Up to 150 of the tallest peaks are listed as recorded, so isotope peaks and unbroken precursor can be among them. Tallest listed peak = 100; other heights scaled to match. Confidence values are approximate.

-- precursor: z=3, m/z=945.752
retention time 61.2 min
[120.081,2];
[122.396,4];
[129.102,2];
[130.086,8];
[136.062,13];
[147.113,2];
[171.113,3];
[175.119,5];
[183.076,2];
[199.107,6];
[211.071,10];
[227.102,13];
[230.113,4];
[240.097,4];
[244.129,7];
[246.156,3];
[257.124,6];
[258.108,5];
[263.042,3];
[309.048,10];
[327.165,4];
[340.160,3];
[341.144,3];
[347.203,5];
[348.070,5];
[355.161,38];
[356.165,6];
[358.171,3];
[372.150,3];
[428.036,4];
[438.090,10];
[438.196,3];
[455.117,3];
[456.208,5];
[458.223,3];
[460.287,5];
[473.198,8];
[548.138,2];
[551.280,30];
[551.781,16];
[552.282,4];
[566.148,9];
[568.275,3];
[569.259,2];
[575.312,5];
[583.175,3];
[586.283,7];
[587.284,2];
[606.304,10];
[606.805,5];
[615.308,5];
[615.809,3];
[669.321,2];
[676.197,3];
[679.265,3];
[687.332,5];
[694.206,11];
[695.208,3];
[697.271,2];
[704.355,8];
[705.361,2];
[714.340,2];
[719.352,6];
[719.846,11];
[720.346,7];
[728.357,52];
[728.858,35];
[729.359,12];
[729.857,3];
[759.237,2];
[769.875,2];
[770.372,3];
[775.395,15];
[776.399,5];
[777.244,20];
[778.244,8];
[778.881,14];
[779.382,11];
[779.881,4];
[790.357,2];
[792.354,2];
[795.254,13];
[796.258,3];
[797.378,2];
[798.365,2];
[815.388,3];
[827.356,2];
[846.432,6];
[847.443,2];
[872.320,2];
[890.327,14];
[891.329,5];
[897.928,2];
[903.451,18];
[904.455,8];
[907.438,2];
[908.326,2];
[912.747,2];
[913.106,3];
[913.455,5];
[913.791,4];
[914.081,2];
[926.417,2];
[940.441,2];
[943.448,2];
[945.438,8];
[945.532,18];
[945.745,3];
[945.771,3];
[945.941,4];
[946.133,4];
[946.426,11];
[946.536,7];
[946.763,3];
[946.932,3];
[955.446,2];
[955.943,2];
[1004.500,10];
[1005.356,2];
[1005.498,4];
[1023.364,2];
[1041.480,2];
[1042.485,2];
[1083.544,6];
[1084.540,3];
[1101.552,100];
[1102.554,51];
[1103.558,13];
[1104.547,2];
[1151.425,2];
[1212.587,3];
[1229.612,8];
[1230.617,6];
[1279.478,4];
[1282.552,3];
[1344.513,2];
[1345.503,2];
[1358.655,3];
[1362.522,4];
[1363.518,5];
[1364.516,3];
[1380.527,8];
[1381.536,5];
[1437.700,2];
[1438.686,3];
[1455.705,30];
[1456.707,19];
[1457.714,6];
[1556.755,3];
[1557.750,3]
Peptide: [Acetyl]-ADEQQT[Phospho]LDQQTPEQPTGAAEDLTAR - confident, 99%
PTMs: acetylation on the N-terminus and phosphorylation on T6
Explained intensity: 77%
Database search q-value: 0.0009
Organism: Pseudomonas aeruginosa
Measured neutral mass: 2834.234 Da
Annotation:
- 175.119: y1
- 246.156: y2
- 347.203: y3
- 460.287: y4
- 575.312: y5
- 704.355: y6
- 775.395: y7
- 846.432: y8
- 903.451: y9
- 1004.500: y10
- 1101.552: y11
- 551.280: y11^2
- 1229.612: y12
- 615.308: y12^2
- 1358.655: y13
- 1455.705: y14
- 728.357: y14^2
- 1556.755: y15
- 778.881: y15^2
- 795.254: b6
- 1023.364: b8
- 1151.425: b9
- 1279.478: b10
- 1380.527: b11
- 687.332: y6-17
- 1083.544: y11-18
- 1212.587: y12-17
- 606.304: y12-18^2
- 1437.700: y14-18
- 1438.686: y14-17
- 719.352: y14-18^2
- 719.846: y14-17^2
- 769.875: y15-18^2
- 770.372: y15-17^2
- 897.928: y17-18^2
- 955.446: y18-18^2
- 211.071: b2-18
- 697.271: b6-98
- 777.244: b6-18
- 890.327: b7-18
- 1005.356: b8-18
- 1282.552: b11-98
- 1362.522: b11-18
- 945.745: prec^3
- 171.113: internal TP-28
- 199.107: internal TP
- 227.102: internal PE
- 230.113: internal QT
- 240.097: internal EQ-18
- 257.124: internal QQ
- 258.108: internal EQ
- 327.165: internal QTP
- 340.160: internal QQT-18
- 355.161: internal PEQ
- 358.171: internal QQT
- 372.150: internal DQQ
- 456.208: internal QTPE
- 473.198: internal DQQT
- 356.165: internal PEQ iso1
- 551.781: y11^2 iso1
- 552.282: y11^2 iso2
- 606.805: y12-18^2 iso1
- 615.809: y12^2 iso1
- 705.361: y6 iso1
- 720.346: y14-17^2 iso1
- 728.858: y14^2 iso1
- 729.359: y14^2 iso2
- 729.857: y14^2 iso3
- 776.399: y7 iso1
- 778.244: b6-18 iso1
- 779.382: y15^2 iso1
- 779.881: y15^2 iso2
- 796.258: b6 iso1
- 847.443: y8 iso1
- 891.329: b7-18 iso1
- 904.455: y9 iso1
- 955.943: y18-18^2 iso1
- 1005.498: y10 iso1
- 1084.540: y11-18 iso1
- 1102.554: y11 iso1
- 1103.558: y11 iso2
- 1230.617: y12 iso1
- 1363.518: b11-18 iso1
- 1364.516: b11-18 iso2
- 1381.536: b11 iso1
- 1456.707: y14 iso1
- 1457.714: y14 iso2
- 1557.750: y15 iso1

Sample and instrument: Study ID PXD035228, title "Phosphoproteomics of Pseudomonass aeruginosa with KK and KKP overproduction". Sample species: Pseudomonas aeruginosa PAO1. Sample conditions: strain: PAO1; genotype: overexpression of pfkA-pfkB-pfpC (KKP) from pHERD20T; treatment: L-arabinose induction; medium: LB with ampicillin. The protease here was trypsin. The peptide ions were fragmented by HCD; the mass spectrometer was Q Exactive HF.